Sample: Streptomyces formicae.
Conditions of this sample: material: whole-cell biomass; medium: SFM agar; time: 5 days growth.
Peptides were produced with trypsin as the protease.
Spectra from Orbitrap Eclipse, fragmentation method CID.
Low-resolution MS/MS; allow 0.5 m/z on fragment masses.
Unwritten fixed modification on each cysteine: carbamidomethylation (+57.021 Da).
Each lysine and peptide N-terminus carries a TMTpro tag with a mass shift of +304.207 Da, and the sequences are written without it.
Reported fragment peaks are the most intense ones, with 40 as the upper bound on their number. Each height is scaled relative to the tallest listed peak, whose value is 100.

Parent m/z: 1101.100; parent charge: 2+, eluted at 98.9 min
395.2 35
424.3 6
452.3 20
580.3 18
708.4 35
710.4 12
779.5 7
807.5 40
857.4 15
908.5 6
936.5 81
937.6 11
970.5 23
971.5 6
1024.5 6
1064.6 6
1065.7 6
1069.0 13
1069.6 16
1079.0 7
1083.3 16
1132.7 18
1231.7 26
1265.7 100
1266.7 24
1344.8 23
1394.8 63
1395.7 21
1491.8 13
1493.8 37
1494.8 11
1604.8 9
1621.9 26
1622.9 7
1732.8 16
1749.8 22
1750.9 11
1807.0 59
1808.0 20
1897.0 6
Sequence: FQQVEPVVLFTVDGYR (very strong, 99%)
Modified residues: only the fixed ones
Calculated mass: 2200.1853 Da
Matched intensity: 93%
Cleavages seen: 10 of 15
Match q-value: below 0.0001
Residues the ladder does not order: P6-V7, T11-D13, G14-R16
Explained peaks: y3 (395.2) | y6 (710.4) | y7 (857.4) | y8 (970.5) | y9 (1069.6) | y11 (1265.7) | y12 (1394.8) | y13 (1493.8) | y14 (1621.9) | y15 (1749.8) | b1 (452.3) | b2 (580.3) | b3 (708.4) | b4 (807.5) | b5 (936.5) | b7 (1132.7) | b8 (1231.7) | b9 (1344.8) | b10 (1491.8) | b13 (1807.0) | y14-NH3 (1604.8) | y15-NH3 (1732.8) | a1 (424.3) | a4 (779.5) | a5 (908.5) | b5 M+1 (937.6) | y8 M+1 (971.5) | y11 M+1 (1266.7) | y12 M+1 (1395.7) | y13 M+1 (1494.8) | y14 M+1 (1622.9) | y15 M+1 (1750.9) | b13 M+1 (1808.0)